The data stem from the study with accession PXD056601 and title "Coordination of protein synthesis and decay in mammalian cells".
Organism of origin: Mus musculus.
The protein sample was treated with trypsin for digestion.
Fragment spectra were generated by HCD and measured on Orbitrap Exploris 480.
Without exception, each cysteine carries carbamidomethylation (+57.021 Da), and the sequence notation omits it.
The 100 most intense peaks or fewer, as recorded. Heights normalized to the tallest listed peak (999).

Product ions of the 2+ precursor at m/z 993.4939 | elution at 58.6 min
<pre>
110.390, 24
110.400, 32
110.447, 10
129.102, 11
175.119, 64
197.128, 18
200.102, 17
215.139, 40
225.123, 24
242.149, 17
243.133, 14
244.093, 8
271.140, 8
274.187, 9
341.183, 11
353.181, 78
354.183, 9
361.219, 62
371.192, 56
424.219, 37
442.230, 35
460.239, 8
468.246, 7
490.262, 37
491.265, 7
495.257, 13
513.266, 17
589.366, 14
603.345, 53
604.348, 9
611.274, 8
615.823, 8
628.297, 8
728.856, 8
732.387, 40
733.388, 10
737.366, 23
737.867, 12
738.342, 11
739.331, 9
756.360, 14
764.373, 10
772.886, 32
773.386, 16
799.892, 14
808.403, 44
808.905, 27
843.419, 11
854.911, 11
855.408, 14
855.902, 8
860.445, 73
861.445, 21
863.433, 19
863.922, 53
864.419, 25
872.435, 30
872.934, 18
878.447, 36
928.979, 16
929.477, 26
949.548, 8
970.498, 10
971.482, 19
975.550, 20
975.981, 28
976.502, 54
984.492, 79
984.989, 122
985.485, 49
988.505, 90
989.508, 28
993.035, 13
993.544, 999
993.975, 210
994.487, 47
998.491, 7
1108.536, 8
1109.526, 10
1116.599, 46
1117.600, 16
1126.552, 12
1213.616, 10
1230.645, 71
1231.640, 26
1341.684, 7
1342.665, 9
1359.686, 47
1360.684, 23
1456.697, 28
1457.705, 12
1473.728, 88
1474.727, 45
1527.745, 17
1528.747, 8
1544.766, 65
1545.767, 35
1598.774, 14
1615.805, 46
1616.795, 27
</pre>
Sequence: ELQAANENKQQELESVR
Estimated probability: 0.99
Backbone bonds with an ion: 16 of 16; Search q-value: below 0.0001; Protein's organism: Mus musculus; Measured neutral mass: 1984.973 Da; Order taken from the database: none
Annotation: 175.119 y1 +R | 274.187 y2 +V | 361.219 y3 +S | 490.262 y4 +E | 603.345 y5 +L | 732.387 y6 +E | 860.445 y7 +Q | 988.505 y8 +Q | 1116.599 y9 +K | 1230.645 y10 +N | 615.823 y10^2 | 1359.686 y11 +E | 1473.728 y12 +N | 737.366 y12^2 | 1544.766 y13 +A | 772.886 y13^2 | 1615.805 y14 +A | 808.403 y14^2 | 872.435 y15^2 +Q | 928.979 y16^2 +L | 243.133 b2 +EL | 371.192 b3 +Q | 442.230 b4 +A | 513.266 b5 +A | 998.491 b9 | 1126.552 b10 +Q | 843.419 y7-17 | 970.498 y8-18 | 971.482 y8-17 | 1213.616 y10-17 | 1341.684 y11-18 | 1342.665 y11-17 | 1456.697 y12-17 | 728.856 y12-17^2 | 1527.745 y13-17 | 764.373 y13-17^2 | 1598.774 y14-17 | 799.892 y14-17^2 | 863.433 y15-18^2 | 863.922 y15-17^2 | 225.123 b2-18 | 353.181 b3-18 | 424.219 b4-18 | 495.257 b5-18 | 738.342 b7-18 | 739.331 b7-17 | 1108.536 b10-18 | 1109.526 b10-17 | 215.139 a2 | 984.492 prec-18^2 | 984.989 prec-17^2 | 200.102 QA internal | 242.149 LQ internal | 244.093 NE internal | 271.140 QAA internal | 354.183 b3-18 13C | 491.265 y4 13C | 604.348 y5 13C | 733.388 y6 13C | 737.867 y12^2 13C | 773.386 y13^2 13C | 808.905 y14^2 13C | 861.445 y7 13C | 864.419 y15-17^2 13C | 872.934 y15^2 13C | 929.477 y16^2 13C | 985.485 prec-17^2 13C | 989.508 y8 13C | 1117.600 y9 13C | 1231.640 y10 13C | 1360.684 y11 13C | 1457.705 y12-17 13C | 1474.727 y12 13C | 1528.747 y13-17 13C | 1545.767 y13 13C | 1616.795 y14 13C